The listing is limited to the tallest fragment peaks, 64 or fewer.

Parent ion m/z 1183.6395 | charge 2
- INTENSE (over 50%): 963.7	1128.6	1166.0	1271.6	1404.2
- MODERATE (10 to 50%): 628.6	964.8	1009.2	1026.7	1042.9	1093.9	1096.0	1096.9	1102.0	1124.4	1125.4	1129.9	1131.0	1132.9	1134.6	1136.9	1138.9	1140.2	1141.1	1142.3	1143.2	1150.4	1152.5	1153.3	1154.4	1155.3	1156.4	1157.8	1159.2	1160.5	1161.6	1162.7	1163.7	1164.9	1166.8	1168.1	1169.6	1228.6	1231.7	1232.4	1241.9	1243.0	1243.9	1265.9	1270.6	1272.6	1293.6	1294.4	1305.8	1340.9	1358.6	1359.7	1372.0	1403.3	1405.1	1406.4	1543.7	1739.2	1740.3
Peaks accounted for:
628.6: y6
1128.6: y11
1241.9: y12
1340.9: y13
1134.6: y24^2
1026.7: b12
1739.2: b19
1740.3: b19 iso1
Peptide candidates:
* VDIAAAAGSNGVVLSDQGLPSVVAR (0.60)
Precursor neutral mass: 2365.264 Da

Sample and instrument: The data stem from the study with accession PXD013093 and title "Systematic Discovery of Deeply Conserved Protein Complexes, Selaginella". Organism of origin: Selaginella moellendorffii. Digestion was done with trypsin. Acquisition was done on Orbitrap Fusion Lumos. The fragment scans are low resolution (about ±0.5 m/z).